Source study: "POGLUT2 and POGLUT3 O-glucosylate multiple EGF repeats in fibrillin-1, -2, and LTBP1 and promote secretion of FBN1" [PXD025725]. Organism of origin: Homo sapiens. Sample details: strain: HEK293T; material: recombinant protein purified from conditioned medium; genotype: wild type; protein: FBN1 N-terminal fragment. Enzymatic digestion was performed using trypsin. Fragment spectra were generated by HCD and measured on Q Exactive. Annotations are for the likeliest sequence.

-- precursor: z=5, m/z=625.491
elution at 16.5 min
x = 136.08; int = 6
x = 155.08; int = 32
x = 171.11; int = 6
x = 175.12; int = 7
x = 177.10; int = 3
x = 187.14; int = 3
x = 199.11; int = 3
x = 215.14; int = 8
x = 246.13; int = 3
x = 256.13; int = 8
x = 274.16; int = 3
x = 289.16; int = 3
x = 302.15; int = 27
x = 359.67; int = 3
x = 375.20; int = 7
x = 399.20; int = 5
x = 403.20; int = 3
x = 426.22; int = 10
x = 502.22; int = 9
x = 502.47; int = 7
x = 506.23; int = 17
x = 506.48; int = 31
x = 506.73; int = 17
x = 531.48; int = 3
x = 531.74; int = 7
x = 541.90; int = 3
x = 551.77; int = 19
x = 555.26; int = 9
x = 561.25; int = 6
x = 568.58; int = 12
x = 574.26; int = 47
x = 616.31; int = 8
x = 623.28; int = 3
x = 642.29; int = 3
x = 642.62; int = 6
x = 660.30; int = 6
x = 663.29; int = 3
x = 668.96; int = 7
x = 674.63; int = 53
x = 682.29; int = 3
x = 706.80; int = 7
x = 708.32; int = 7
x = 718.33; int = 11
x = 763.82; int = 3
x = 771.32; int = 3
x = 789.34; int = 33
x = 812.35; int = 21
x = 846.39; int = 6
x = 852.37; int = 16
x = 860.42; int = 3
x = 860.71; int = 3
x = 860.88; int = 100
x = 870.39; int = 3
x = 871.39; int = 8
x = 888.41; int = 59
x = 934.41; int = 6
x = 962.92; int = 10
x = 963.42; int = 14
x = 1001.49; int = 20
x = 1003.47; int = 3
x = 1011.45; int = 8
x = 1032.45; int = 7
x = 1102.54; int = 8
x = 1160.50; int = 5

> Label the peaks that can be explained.
y14++ (860.88); b8+ (888.41); y17+++ (674.63); y14+++ (574.26); b7+ (789.34); int(PG) (155.08); int(PGF) (302.15); y13++ (812.35); b9+ (1001.49); b10++ (551.77); y14-NH3++ (852.37); y16++ M+1 (963.42); y5+ (718.33); y16++ (962.92); y3+ (426.22); y4+ (555.26); int(IT) (215.14); int(TPG) (256.13); b8-NH3+ (871.39); b10+ (1102.54); y17++ (1011.45); y11++ (706.80); y8+ (1032.45); y18+++ (708.32); y1+ (175.12); int(PPNHD) (561.25); y15++ (934.41); y16+++ M+1 (642.62); b6+ (660.30); Y immonium (136.08); y6+ (846.39); int(PGFP) (399.20); y9+ (1160.50); int(IT-CO) (187.14); y2+ (289.16); y16+++ (642.29); y15+++ (623.28); y5++ (359.67); y12++ (763.82); y13+++ (541.90); int(TPGF) (403.20); b2-NH3+ (199.11); b7-H2O+ (771.32); b8-H2O+ (870.39)

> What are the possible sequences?
KSNENSEVITPGFPPNHDQGEQYEHNR (99%)

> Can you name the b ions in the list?
b6, b7, b8, b9 and b10.

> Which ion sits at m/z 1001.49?
m/z 1001.49 corresponds to b9+, i.e. the first 9 residues (KSNENSEVI), charge 1+.

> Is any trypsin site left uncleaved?
Total missed: 1 (after K1).